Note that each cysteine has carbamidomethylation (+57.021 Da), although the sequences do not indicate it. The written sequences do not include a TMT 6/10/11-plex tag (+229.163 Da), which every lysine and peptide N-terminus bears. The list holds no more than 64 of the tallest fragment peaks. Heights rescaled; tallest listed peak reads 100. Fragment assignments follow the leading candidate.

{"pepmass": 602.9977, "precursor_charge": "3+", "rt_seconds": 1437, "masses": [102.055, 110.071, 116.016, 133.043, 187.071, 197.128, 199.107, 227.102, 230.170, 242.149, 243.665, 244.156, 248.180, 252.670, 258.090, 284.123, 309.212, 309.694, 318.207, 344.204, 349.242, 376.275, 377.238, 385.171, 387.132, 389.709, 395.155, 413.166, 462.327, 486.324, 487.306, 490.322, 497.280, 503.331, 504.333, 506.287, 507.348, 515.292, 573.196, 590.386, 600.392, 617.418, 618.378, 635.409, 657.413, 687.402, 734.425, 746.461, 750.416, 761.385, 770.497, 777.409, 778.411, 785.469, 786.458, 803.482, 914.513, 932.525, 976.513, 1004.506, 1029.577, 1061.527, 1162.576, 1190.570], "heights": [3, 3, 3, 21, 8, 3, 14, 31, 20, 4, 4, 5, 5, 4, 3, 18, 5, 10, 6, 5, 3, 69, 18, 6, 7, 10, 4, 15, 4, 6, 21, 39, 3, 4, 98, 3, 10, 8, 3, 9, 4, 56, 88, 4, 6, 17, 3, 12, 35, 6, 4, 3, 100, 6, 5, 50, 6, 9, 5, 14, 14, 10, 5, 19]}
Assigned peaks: 376.275: y1 +K | 504.333: y2 +Q | 252.670: y2²⁺ | 617.418: y3 +L | 309.212: y3²⁺ | 746.461: y4 +E | 803.482: y5 +G | 932.525: y6 +E | 1029.577: y7 +P | 515.292: y7²⁺ | 377.238: b1 +F | 490.322: b2 +L | 618.378: b3 +Q | 778.411: b4 +C | 1004.506: b6 +PE | 1061.527: b7 +G | 1190.570: b8 +E | 486.324: y2-H2O | 487.306: y2-NH3 | 244.156: y2-NH3²⁺ | 600.392: y3-NH3 | 785.469: y5-H2O | 786.458: y5-NH3 | 914.513: y6-H2O | 506.287: y7-H2O²⁺ | 761.385: b4-NH3 | 349.242: a1 | 462.327: a2 | 590.386: a3 | 750.416: a4 | 976.513: a6 | 1162.576: a8 | 187.071: int(EG) | 199.107: int(PE-CO) | 227.102: int(PE) | 242.149: int(LQ) | 258.090: int(CP) | 284.123: int(PEG) | 387.132: int(CPE) | 413.166: int(PEGE) | 102.055: E immonium | 133.043: C(cam) immonium | 230.170: tag ion
Leading candidate: FLQCPEGELQK
Probability: 99%
Matched intensity: 88%
Cleavages seen: 10 of 10
From protein: RuvB-like helicase (CTHT_0006170, G0RYC2)
Protein's organism: Chaetomium thermophilum

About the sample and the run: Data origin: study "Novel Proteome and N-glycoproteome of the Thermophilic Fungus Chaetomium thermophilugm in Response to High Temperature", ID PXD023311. The sample was prepared from Thermochaetoides thermophila. The peptides result from digestion with trypsin. These are HCD spectra acquired on Q Exactive Plus.